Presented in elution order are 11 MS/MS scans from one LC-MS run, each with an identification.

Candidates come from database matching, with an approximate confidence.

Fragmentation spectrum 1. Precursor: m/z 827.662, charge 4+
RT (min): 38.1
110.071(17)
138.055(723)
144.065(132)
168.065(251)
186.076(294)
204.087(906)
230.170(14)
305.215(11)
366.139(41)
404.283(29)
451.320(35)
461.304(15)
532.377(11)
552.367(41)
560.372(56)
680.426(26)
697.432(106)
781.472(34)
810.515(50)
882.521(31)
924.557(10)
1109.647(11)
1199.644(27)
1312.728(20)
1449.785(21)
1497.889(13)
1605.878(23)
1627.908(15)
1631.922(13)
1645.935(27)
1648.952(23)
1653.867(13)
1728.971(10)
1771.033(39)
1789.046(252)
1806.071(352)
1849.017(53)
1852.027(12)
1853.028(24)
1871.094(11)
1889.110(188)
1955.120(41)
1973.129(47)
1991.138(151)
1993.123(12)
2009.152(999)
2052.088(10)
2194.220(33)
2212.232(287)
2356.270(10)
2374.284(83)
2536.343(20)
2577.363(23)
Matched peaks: 451.320 -> y1 +K(tmtpro), 552.367 -> y2 +T, 680.426 -> y3 +Q, 781.472 -> y4 +T, 882.521 -> y5 +T, 1109.647 -> y7 +IN, 404.283 -> b1 +(tmtpro)-V, 461.304 -> b2 +G, 560.372 -> b3 +V, 697.432 -> b4 +H, 810.515 -> b5 +I, 924.557 -> b6 +N, 532.377 -> a3, 138.055 -> HexNAc fragment, 144.065 -> HexNAc fragment, 168.065 -> HexNAc-2H2O, 186.076 -> HexNAc-H2O, 204.087 -> HexNAc, 366.139 -> HexHexNAc, 1806.071 -> Y0, 2009.152 -> Y1, 2212.232 -> Y2, 2374.284 -> Y3, 2536.343 -> Y4, 110.071 -> imm. H, 305.215 -> cleaved tag
Interpretation: (tmtpro)-VGVHIN(HexNAc5Hex3)TTQTK(tmtpro)
Assignment confidence: 90%
Chemical formula: C125[13C]14H233N23[15N]4O63 | Share of listed intensity explained: 80% | Bonds covered: 10 of 10

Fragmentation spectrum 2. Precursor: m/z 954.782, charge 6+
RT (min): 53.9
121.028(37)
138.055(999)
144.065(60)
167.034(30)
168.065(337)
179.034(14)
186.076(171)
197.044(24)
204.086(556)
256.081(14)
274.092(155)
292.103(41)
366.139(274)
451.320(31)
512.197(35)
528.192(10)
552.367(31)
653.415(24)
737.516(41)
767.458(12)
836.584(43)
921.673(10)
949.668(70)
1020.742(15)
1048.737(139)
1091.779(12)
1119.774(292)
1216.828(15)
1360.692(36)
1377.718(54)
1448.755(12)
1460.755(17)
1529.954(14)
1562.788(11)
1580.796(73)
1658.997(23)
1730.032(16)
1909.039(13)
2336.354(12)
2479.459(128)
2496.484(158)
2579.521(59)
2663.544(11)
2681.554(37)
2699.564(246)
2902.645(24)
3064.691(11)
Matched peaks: 451.320 -> y1 +K(tmtpro), 552.367 -> y2 +T, 653.415 -> y3 +T, 767.458 -> y4 +N, 1377.718 -> y10, 1448.755 -> y11 +A, 737.516 -> b1 +(tmtpro)-K(tmtpro), 836.584 -> b2 +V, 949.668 -> b3 +L, 1048.737 -> b4 +V, 1119.774 -> b5 +A, 1216.828 -> b6 +P, 1529.954 -> b9 +PSE, 1658.997 -> b10 +E, 1730.032 -> b11 +A, 1360.692 -> y10-NH3, 921.673 -> a3, 1020.742 -> a4, 1091.779 -> a5, 138.055 -> HexNAc fragment, 144.065 -> HexNAc fragment, 168.065 -> HexNAc-2H2O, 186.076 -> HexNAc-H2O, 204.086 -> HexNAc, 274.092 -> NeuAc-H2O, 292.103 -> NeuAc, 366.139 -> HexHexNAc, 512.197 -> HexHexNAcFuc, 528.192 -> Hex2HexNAc, 2496.484 -> Y0, 2699.564 -> Y1, 2902.645 -> Y2, 3064.691 -> Y3
Interpretation: (tmtpro)-K(tmtpro)VLVAPPSEEANTTK(tmtpro) plus an N-glycan near 3227 Da; its composition is open
Assignment confidence: 90%

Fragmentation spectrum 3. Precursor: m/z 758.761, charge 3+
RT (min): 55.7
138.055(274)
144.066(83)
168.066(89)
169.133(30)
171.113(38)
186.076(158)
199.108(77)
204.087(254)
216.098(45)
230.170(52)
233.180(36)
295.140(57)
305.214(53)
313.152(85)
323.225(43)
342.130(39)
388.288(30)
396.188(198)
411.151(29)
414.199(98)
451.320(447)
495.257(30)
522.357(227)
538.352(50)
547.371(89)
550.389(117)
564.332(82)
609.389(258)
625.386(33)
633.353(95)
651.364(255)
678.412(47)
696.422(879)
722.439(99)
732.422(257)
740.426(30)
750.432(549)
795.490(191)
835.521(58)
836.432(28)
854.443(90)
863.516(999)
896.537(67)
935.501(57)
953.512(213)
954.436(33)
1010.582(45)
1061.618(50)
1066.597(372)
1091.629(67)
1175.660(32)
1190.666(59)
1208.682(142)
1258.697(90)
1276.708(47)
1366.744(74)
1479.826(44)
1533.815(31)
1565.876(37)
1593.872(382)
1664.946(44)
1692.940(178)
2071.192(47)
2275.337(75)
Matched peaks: 451.320 -> y1 +K(tmtpro), 522.357 -> y2 +A, 609.389 -> y3 +S, 696.422 -> y4 +S, 795.490 -> y5 +V, 896.537 -> y6 +T, 1010.582 -> y7 +N, 1208.682 -> y9 +PT, 564.332 -> b3 +(tmtpro)-STA, 651.364 -> b4 +S, 750.432 -> b5 +V, 863.516 -> b6 +L, 1061.618 -> b8 +PT, 1175.660 -> b9 +N, 1276.708 -> b10 +T, 678.412 -> y4-H2O, 1190.666 -> y9-H2O, 633.353 -> b4-H2O, 732.422 -> b5-H2O, 1258.697 -> b10-H2O, 722.439 -> a5, 835.521 -> a6, 138.055 -> HexNAc fragment, 144.066 -> HexNAc fragment, 168.066 -> HexNAc-2H2O, 186.076 -> HexNAc-H2O, 204.087 -> HexNAc, 2071.192 -> Y0, 171.113 -> internal PT-CO, 199.108 -> internal PT, 216.098 -> internal TN, 295.140 -> internal PTN-H2O, 313.152 -> internal PTN, 414.199 -> internal PTNT, 305.214 -> cleaved tag
Interpretation: (tmtpro)-STASVLPTNTVSSAK(tmtpro) + O-linked sugar of composition HexNAc1 (+203.079 Da) (site open)
Assignment confidence: 90%

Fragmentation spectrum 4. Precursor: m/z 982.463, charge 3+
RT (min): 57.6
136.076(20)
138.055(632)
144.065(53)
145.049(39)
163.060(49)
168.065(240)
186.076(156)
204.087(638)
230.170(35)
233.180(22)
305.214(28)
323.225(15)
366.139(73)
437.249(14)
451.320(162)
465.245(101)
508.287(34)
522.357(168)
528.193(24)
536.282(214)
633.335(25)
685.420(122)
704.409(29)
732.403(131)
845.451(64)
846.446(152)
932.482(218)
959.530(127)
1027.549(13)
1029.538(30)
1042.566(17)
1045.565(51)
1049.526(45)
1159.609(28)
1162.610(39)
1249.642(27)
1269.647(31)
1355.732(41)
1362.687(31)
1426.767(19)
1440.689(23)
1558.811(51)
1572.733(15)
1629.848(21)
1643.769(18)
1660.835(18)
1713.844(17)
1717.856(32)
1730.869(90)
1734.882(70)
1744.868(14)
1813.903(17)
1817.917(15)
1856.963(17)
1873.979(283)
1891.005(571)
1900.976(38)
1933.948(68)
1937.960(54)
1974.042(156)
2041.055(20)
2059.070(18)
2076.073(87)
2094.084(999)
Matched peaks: 451.320 -> y1 +K(tmtpro), 522.357 -> y2 +A, 685.420 -> y3 +Y, 845.451 -> y4 +C(cam), 932.482 -> y5 +S, 1045.565 -> y6 +I, 1159.609 -> y7 +N, 1355.732 -> y9 +PV, 1426.767 -> y10 +A, 465.245 -> b1 +(tmtpro)-C(cam), 536.282 -> b2 +A, 633.335 -> b3 +P, 732.403 -> b4 +V, 846.446 -> b5 +N, 959.530 -> b6 +I, 1440.689 -> b10, 1027.549 -> y6-H2O, 1029.538 -> b7-NH3, 437.249 -> a1, 508.287 -> a2, 704.409 -> a4, 138.055 -> HexNAc fragment, 144.065 -> HexNAc fragment, 168.065 -> HexNAc-2H2O, 186.076 -> HexNAc-H2O, 204.087 -> HexNAc, 366.139 -> HexHexNAc, 528.193 -> Hex2HexNAc, 1891.005 -> Y0, 2094.084 -> Y1, 136.076 -> imm. Y, 305.214 -> cleaved tag
Interpretation: (tmtpro)-C(cam)APVN(HexNAc2Hex4)ISC(cam)YAK(tmtpro)
Assignment confidence: 90%
Chemical formula: C110[13C]14H203N19[15N]4O53S2 | Share of listed intensity explained: 78% | Bonds covered: 10 of 10

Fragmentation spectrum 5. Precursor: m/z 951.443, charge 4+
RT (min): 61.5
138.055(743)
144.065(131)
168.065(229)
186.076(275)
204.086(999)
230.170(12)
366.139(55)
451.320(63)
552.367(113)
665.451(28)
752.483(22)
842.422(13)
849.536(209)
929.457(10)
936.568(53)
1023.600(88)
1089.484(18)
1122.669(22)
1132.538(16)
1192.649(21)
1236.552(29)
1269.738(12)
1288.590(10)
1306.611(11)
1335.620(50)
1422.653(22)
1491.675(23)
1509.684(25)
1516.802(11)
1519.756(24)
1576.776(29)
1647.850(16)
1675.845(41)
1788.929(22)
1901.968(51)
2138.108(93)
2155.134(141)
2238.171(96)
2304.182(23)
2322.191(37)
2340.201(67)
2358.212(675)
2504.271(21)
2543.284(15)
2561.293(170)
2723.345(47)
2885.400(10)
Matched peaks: 451.320 -> y1 +K(tmtpro), 552.367 -> y2 +T, 665.451 -> y3 +I, 752.483 -> y4 +S, 849.536 -> y5 +P, 936.568 -> y6 +S, 1023.600 -> y7 +S, 1122.669 -> y8 +V, 1269.738 -> y9 +F, 1516.802 -> y11 +SC(cam), 1132.538 -> b7, 1306.611 -> b9 +SS, 1288.590 -> b9-H2O, 138.055 -> HexNAc fragment, 144.065 -> HexNAc fragment, 168.065 -> HexNAc-2H2O, 186.076 -> HexNAc-H2O, 204.086 -> HexNAc, 366.139 -> HexHexNAc, 2155.134 -> Y0, 2358.212 -> Y1, 2504.271 -> Y1+Fuc, 2561.293 -> Y2, 2723.345 -> Y3, 2885.400 -> Y4
Interpretation: (tmtpro)-GN(HexNAc5Hex3Fuc1)YSC(cam)FVSSPSITK(tmtpro)
Assignment confidence: 90%
Chemical formula: C147[13C]14H258N24[15N]4O73S | Share of listed intensity explained: 85% | Bonds covered: 10 of 13

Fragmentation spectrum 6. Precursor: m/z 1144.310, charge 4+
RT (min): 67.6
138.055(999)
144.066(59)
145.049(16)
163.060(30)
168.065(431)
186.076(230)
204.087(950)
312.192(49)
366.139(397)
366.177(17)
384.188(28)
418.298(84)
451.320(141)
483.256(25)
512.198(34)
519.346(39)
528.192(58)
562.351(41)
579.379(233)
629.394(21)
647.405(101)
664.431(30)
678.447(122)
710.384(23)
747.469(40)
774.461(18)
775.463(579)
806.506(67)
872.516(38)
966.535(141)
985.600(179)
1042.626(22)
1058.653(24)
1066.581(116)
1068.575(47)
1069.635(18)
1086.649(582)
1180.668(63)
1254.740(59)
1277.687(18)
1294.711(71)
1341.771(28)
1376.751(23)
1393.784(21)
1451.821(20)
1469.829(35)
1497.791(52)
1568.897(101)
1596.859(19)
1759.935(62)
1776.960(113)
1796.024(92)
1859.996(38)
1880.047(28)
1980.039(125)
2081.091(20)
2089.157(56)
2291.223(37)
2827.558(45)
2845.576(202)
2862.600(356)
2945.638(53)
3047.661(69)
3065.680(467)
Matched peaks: 451.320 -> y1 +K(tmtpro), 579.379 -> y2 +Q, 678.447 -> y3 +V, 806.506 -> y4 +Q, 966.535 -> y5 +C(cam), 1180.668 -> y7 +LT, 1294.711 -> y8 +N, 1393.784 -> y9 +V, 1776.960 -> y13, 418.298 -> b1 +(tmtpro)-I, 519.346 -> b2 +T, 647.405 -> b3 +Q, 775.463 -> b4 +Q, 872.516 -> b5 +P, 985.600 -> b6 +L, 1086.649 -> b7 +T, 1254.740 -> b9 +PA, 1341.771 -> b10 +S, 1469.829 -> b11 +Q, 1568.897 -> b12 +V, 1796.024 -> b14 +NL, 562.351 -> y2-NH3, 1277.687 -> y8-NH3, 1376.751 -> y9-NH3, 1759.935 -> y13-NH3, 1859.996 -> y14-H2O, 629.394 -> b3-H2O, 1451.821 -> b11-H2O, 1880.047 -> b15-NH3, 747.469 -> a4, 1058.653 -> a7, 138.055 -> HexNAc fragment, 144.066 -> HexNAc fragment, 168.065 -> HexNAc-2H2O, 186.076 -> HexNAc-H2O, 204.087 -> HexNAc, 366.139 -> HexHexNAc, 512.198 -> HexHexNAcFuc, 528.192 -> Hex2HexNAc, 2862.600 -> Y0, 3065.680 -> Y1, 312.192 -> internal PLT, 384.188 -> internal PASQ, 483.256 -> internal PASQV
Interpretation: (tmtpro)-ITQQPLTPASQVNLTC(cam)QVQK(tmtpro), glycosylated (about 1712 Da of glycan, composition uncertain)
Assignment confidence: 90%

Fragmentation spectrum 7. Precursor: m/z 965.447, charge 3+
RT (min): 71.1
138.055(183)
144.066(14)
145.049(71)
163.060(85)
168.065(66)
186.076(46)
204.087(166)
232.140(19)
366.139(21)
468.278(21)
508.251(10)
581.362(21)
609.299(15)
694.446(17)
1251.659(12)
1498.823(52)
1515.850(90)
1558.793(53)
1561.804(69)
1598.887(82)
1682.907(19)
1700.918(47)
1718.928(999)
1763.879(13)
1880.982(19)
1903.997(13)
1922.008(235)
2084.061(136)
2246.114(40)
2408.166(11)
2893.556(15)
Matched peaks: 232.140 -> y2 +GR, 508.251 -> y4 +FE, 609.299 -> y5 +T, 468.278 -> b1 +(tmtpro)-Y, 581.362 -> b2 +L, 694.446 -> b3 +I, 138.055 -> HexNAc fragment, 144.066 -> HexNAc fragment, 168.065 -> HexNAc-2H2O, 186.076 -> HexNAc-H2O, 204.087 -> HexNAc, 366.139 -> HexHexNAc, 1515.850 -> Y0, 1718.928 -> Y1, 1922.008 -> Y2, 2084.061 -> Y3, 2246.114 -> Y4, 2408.166 -> Y5
Interpretation: (tmtpro)-YLIN(HexNAc2Hex6)VTFEGR
Assignment confidence: 90%
Chemical formula: C116[13C]7H197N17[15N]2O59 | Share of listed intensity explained: 79% | Bonds covered: 6 of 9

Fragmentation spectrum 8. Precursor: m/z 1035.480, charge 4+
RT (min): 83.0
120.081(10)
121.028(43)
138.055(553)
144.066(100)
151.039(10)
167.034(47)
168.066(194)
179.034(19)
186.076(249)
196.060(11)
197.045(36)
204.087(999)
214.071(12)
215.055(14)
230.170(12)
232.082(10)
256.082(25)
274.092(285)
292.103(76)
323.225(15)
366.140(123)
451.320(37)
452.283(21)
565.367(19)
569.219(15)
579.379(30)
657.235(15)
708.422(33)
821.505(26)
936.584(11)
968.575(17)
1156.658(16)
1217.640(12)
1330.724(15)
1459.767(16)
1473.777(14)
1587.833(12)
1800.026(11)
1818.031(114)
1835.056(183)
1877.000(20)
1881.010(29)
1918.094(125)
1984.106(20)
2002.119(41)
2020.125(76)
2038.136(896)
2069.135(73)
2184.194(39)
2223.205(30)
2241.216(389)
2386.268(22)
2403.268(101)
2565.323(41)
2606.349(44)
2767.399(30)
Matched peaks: 451.320 -> y1 +K(tmtpro), 579.379 -> y2 +Q, 708.422 -> y3 +E, 821.505 -> y4 +L, 968.575 -> y5 +F, 1156.658 -> y7 +ST, 452.283 -> b1 +(tmtpro)-F, 565.367 -> b2 +I, 138.055 -> HexNAc fragment, 144.066 -> HexNAc fragment, 168.066 -> HexNAc-2H2O, 186.076 -> HexNAc-H2O, 204.087 -> HexNAc, 274.092 -> NeuAc-H2O, 292.103 -> NeuAc, 366.140 -> HexHexNAc, 657.235 -> HexHexNAcNeuAc, 1835.056 -> Y0, 2038.136 -> Y1, 2184.194 -> Y1+Fuc, 2241.216 -> Y2, 2403.268 -> Y3, 2565.323 -> Y4, 120.081 -> imm. F
Interpretation: (tmtpro)-FIN(HexNAc6Hex4Fuc1NeuAc1)STFLEQK(tmtpro)
Assignment confidence: 90%
Chemical formula: C162[13C]14H282N22[15N]4O85 | Share of listed intensity explained: 82% | Bonds covered: 8 of 9

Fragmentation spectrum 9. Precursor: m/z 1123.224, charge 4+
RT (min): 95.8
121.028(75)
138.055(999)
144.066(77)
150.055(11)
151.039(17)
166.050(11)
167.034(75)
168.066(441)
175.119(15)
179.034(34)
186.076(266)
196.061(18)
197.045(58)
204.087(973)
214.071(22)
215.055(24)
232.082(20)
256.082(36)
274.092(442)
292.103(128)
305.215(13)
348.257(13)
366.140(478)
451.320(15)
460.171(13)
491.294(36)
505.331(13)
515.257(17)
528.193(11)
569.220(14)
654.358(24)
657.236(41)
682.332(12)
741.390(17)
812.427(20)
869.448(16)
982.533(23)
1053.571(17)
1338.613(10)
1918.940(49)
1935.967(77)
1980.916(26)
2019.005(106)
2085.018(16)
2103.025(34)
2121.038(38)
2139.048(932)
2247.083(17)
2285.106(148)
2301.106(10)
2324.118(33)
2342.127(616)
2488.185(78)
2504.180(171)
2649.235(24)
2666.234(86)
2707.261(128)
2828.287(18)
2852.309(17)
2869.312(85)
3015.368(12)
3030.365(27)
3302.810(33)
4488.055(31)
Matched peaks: 175.119 -> y1 +R, 682.332 -> y5, 491.294 -> b1 +(tmtpro)-W, 654.358 -> b2 +Y, 741.390 -> b3 +S, 812.427 -> b4 +A, 869.448 -> b5 +G, 982.533 -> b6 +L, 1053.571 -> b7 +A, 138.055 -> HexNAc fragment, 144.066 -> HexNAc fragment, 168.066 -> HexNAc-2H2O, 186.076 -> HexNAc-H2O, 204.087 -> HexNAc, 274.092 -> NeuAc-H2O, 292.103 -> NeuAc, 366.140 -> HexHexNAc, 528.193 -> Hex2HexNAc, 657.236 -> HexHexNAcNeuAc, 1935.967 -> Y0, 2139.048 -> Y1, 2285.106 -> Y1+Fuc, 2342.127 -> Y2, 2488.185 -> Y2+Fuc, 2504.180 -> Y3, 2666.234 -> Y4, 2828.287 -> Y5, 305.215 -> cleaved tag
Interpretation: (tmtpro)-WYSAGLASN(HexNAc5Hex5Fuc1NeuAc2)SSWFR
Assignment confidence: 90%
Chemical formula: C182[13C]7H286N28[15N]2O94 | Share of listed intensity explained: 84% | Bonds covered: 9 of 13

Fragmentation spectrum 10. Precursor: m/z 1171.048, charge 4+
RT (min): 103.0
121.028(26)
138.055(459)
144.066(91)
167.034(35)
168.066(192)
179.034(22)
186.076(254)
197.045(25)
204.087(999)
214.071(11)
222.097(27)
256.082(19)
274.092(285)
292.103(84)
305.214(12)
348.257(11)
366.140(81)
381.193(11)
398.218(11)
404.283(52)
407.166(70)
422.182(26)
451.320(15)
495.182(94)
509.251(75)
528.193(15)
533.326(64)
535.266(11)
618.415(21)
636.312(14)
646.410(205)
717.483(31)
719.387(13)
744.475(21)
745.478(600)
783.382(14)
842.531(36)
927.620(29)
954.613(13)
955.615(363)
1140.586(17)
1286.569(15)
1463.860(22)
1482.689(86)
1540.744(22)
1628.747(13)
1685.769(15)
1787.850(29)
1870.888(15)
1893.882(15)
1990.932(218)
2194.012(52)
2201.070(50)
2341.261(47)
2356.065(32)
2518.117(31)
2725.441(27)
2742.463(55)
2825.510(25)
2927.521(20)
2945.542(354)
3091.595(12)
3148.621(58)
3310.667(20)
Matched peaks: 422.182 -> y3 +SC(cam)R, 535.266 -> y4 +L, 636.312 -> y5 +T, 783.382 -> y6 +F, 1787.850 -> y15, 404.283 -> b1 +(tmtpro)-V, 533.326 -> b2 +E, 646.410 -> b3 +L, 745.478 -> b4 +V, 842.531 -> b5 +P, 955.615 -> b6 +L, 1463.860 -> b10, 618.415 -> a3, 717.483 -> a4, 927.620 -> a6, 138.055 -> HexNAc fragment, 144.066 -> HexNAc fragment, 168.066 -> HexNAc-2H2O, 186.076 -> HexNAc-H2O, 204.087 -> HexNAc, 274.092 -> NeuAc-H2O, 292.103 -> NeuAc, 366.140 -> HexHexNAc, 528.193 -> Hex2HexNAc, 2742.463 -> Y0, 2945.542 -> Y1, 3091.595 -> Y1+Fuc, 3148.621 -> Y2, 3310.667 -> Y3, 381.193 -> internal PPW, 509.251 -> internal PPWQ, 719.387 -> internal PLPPWQ, 305.214 -> cleaved tag
Interpretation: (tmtpro)-VELVPLPPWQPVGEN(HexNAc5Hex3Fuc1NeuAc1)FTLSC(cam)R
Assignment confidence: 90%
Chemical formula: C195[13C]7H319N35[15N]2O86S | Share of listed intensity explained: 81% | Bonds covered: 11 of 20

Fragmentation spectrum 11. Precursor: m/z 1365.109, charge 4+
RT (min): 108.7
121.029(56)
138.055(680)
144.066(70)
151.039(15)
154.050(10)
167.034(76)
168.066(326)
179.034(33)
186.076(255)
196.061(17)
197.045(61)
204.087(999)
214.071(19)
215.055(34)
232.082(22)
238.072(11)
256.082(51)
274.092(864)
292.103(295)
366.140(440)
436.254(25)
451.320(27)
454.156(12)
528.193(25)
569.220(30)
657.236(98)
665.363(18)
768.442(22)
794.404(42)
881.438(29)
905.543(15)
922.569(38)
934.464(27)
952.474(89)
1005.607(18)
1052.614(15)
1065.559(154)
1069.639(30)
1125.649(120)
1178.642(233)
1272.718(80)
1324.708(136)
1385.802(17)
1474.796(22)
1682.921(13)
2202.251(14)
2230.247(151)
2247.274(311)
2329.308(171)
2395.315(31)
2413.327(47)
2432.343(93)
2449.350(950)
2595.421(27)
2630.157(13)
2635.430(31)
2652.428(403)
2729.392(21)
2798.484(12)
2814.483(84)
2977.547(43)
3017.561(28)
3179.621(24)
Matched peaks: 451.320 -> y1 +K(tmtpro), 922.569 -> y5, 1069.639 -> y6 +F, 436.254 -> b1 +(tmtpro)-M, 665.363 -> b3 +TQ, 794.404 -> b4 +E, 881.438 -> b5 +S, 952.474 -> b6 +A, 1065.559 -> b7 +L, 1178.642 -> b8 +I, 1682.921 -> b12, 905.543 -> y5-NH3, 1052.614 -> y6-NH3, 934.464 -> b6-H2O, 138.055 -> HexNAc fragment, 144.066 -> HexNAc fragment, 168.066 -> HexNAc-2H2O, 186.076 -> HexNAc-H2O, 204.087 -> HexNAc, 274.092 -> NeuAc-H2O, 292.103 -> NeuAc, 366.140 -> HexHexNAc, 528.193 -> Hex2HexNAc, 657.236 -> HexHexNAcNeuAc, 2247.274 -> Y0, 2977.547 -> Y4
Interpretation: (tmtpro)-MTQESALIFPFLNK(tmtpro) plus an N-glycan near 3210 Da; its composition is open
Assignment confidence: 90%

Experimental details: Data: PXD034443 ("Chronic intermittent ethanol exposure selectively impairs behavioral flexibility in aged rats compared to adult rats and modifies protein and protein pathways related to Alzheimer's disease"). Derived from Rattus norvegicus. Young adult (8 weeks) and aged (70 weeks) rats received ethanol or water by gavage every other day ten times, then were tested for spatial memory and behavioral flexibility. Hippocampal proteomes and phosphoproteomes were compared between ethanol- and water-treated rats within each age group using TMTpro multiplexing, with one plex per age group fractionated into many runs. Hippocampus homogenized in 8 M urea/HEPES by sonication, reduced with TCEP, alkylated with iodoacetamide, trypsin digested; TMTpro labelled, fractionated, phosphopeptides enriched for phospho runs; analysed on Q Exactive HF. Sample conditions: material: hippocampus; time: aged (70 weeks old at start); tmt mix: ethanol gavage and water gavage rats; fraction: 7. Protein cleavage by trypsin. Acquired on Q Exactive HF.